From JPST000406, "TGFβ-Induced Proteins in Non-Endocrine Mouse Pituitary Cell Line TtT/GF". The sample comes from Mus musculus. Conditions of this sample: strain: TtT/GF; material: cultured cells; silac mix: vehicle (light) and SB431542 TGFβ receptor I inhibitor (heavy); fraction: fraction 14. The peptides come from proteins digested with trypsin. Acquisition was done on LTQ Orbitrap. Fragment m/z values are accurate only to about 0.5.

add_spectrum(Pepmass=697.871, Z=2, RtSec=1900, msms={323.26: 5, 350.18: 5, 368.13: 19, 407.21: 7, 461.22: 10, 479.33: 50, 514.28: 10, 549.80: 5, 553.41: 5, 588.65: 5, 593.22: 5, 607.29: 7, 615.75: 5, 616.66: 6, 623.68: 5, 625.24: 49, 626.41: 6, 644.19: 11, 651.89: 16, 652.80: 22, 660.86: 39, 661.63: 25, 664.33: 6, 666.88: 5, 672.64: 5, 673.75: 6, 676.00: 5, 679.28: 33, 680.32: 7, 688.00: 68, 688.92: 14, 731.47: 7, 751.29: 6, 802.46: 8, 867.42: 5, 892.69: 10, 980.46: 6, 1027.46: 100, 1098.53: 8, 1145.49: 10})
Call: GPAAAPGAASPPAEPK[Label:13C(6)]
How sure: 85%
Mods: a heavy SILAC label on K16
Calculated mass: 1393.7297 Da
Protein match: Ubiquilin-2 (Ubqln2, Q9QZM0)
Precursor neutral mass: 1393.727 Da
Residues whose order the peaks leave open: G1-A4, P6-A8, P11-E14, P15-K16
Identified fragments:
b5-18 350.18
b5 368.13
y11^2+ 514.28
y12^2+ 549.80
b8 593.22
y6 644.19
b9 664.33
y7 731.47
b10 751.29
y8 802.46
y11 1027.46
y12 1098.53
b14 1145.49